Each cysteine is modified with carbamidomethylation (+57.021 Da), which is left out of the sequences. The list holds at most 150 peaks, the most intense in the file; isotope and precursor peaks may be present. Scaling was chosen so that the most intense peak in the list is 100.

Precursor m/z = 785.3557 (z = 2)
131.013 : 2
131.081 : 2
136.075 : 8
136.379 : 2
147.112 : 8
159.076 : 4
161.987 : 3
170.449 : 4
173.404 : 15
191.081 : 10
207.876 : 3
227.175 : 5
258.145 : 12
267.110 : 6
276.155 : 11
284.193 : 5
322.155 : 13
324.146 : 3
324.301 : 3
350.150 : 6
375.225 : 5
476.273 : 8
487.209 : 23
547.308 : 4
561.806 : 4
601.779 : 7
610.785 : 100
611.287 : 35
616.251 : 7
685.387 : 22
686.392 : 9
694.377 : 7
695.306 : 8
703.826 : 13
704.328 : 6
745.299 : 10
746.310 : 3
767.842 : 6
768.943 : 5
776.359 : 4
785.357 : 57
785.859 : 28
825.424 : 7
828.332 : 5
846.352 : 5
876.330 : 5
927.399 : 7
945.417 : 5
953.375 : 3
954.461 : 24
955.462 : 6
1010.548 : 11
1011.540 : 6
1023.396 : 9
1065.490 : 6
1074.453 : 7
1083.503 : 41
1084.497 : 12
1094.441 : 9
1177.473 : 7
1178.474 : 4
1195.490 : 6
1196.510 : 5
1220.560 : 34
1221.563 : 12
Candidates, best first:
  YWHEEMFATVEK - 99%
Mods: none; Molecular formula: C73H100N16O21S; Matched intensity: 78%; Source protein: L-glyceraldehyde 3-phosphate reductase (gpr3, A0A0D8FSN1); Neutral mass: 1568.697 Da; Residues whose order the peaks leave open: none
Annotated peaks:
y1 +K: 147.112
y2 +E: 276.155
y3 +V: 375.225
y4 +T: 476.273
y5 +A: 547.308
y6 +F: 694.377
y7 +M: 825.424
y8 +E: 954.461
y9 +E: 1083.503
y10 +H: 1220.560
y10(2+): 610.785
y11(2+) +W: 703.826
b2 +YW: 350.150
b3 +H: 487.209
b4 +E: 616.251
b5 +E: 745.299
b6 +M: 876.330
b7 +F: 1023.396
b8 +A: 1094.441
b9 +T: 1195.490
y2-H2O: 258.145
y9-H2O: 1065.490
y10-H2O(2+): 601.779
y11-NH3(2+): 695.306
b9-H2O: 1177.473
a2: 322.155
p(2+): 785.357
internal HE: 267.110
internal WH: 324.146
immonium Y: 136.075
y10(2+) iso1: 611.287
y11(2+) iso1: 704.328
p(2+) iso1: 785.859
y8 iso1: 955.462
y9 iso1: 1084.497
b9-H2O iso1: 1178.474
y10 iso1: 1221.563

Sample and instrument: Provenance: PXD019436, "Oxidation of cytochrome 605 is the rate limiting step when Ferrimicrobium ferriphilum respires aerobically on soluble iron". Organism: Ferrimicrobium acidiphilum DSM 19497. Sample conditions: strain: DSM 19497; material: cells. The sample was digested using trypsin. Spectra from Orbitrap Fusion, fragmentation method HCD.